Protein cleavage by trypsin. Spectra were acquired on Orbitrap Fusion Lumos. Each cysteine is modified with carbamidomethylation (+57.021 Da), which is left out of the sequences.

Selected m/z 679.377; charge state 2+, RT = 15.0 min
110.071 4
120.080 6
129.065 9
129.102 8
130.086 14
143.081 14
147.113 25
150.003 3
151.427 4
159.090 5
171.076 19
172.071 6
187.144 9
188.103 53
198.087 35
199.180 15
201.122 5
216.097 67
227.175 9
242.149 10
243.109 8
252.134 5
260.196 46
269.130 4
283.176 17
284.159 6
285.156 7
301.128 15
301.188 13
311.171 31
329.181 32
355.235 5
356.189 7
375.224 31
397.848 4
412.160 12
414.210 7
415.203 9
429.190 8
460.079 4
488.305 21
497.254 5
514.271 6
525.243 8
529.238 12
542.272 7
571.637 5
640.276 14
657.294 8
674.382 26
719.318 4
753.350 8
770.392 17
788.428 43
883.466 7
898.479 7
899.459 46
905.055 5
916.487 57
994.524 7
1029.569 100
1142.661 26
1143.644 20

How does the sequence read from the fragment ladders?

A neutral mass of 1356.739 Da follows from the precursor at m/z 679.377 with charge 2+.

y ions, from the C-terminus, starting at water plus a proton (19.018):
y1 147.113: +128.095 = K
y2 260.196: +113.083 = L/I
y3 375.224: +115.028 = D
y4 488.305: +113.081 = L/I
y5 674.382: +186.077 = W
y6 788.428: +114.046 = N
y7 916.487: +128.059 = Q
y8 1029.569: +113.082 = L/I
y9 1142.661: +113.092 = L/I
Final y -> MH+: 215.09 = a gap, perhaps N + T, or Q + S

In the b series, reading runs from the N-terminus and begins at a proton (1.007):
b2 216.097: +215.090 = a gap, perhaps N + T, or Q + S
b3 329.181: +113.084 = L/I

Reading, N- to C-terminus: {215.090}LLQNWLDLK (unresolved stretches are given as masses). Each L may be isoleucine.

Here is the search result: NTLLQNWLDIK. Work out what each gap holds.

NT accounts for the 215.090 gap (calc. 215.091).
Its calculated mass is 1356.740 Da, and the precursor gives 1356.739.

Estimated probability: 99%
Interpreted peaks:
129.102 y1-18
130.086 y1-17
147.113 y1
159.090 immonium W
188.103 a2
198.087 b2-18
199.180 int LL-28
216.097 b2
227.175 int LL
242.149 int LQ
243.109 int QN
260.196 y2
301.128 int NW
301.188 a3
311.171 b3-18
329.181 b3
355.235 int LLQ
375.224 y3
414.210 int NWL
429.190 int QNW
488.305 y4
529.238 int NWLD
542.272 int LQNW
674.382 y5
788.428 y6
898.479 y7-18
899.459 y7-17
916.487 y7
1029.569 y8
1142.661 y9